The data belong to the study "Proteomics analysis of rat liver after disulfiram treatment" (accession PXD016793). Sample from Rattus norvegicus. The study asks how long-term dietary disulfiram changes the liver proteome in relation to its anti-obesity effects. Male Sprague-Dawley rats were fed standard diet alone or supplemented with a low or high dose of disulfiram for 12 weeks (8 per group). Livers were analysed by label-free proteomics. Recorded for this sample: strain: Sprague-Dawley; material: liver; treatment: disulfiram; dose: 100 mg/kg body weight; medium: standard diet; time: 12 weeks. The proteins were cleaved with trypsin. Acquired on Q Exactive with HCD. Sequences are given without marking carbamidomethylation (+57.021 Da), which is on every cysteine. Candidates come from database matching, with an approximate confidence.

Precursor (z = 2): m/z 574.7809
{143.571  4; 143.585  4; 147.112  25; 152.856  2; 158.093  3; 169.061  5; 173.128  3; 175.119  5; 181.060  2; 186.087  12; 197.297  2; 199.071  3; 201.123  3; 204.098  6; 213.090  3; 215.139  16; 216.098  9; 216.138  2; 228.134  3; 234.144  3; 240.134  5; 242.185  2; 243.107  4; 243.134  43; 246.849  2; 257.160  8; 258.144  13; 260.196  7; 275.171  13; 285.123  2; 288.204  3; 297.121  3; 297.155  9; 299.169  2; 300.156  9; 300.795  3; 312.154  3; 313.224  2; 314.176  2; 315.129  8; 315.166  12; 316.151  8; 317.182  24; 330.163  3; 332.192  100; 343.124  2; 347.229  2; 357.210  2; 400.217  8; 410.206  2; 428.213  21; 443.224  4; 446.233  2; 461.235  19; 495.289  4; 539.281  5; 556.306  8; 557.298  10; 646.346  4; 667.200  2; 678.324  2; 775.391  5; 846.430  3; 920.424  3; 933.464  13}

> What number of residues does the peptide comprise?
11 residues.

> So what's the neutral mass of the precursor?
Subtract 1.00728 from the m/z and multiply the result by 2: 1147.547 Da.

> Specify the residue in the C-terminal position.
R (arginine).

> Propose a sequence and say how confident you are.
SQSAEAASELR, 0.99

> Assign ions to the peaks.
175.119 y1, 288.204 y2, 646.346 y6, 775.391 y7, 846.430 y8, 933.464 y9, 216.098 b2, 158.093 y1-17, 400.217 y3-17, 557.298 y5-18, 315.166 y6-17(2+), 199.071 b2-17, 285.123 b3-18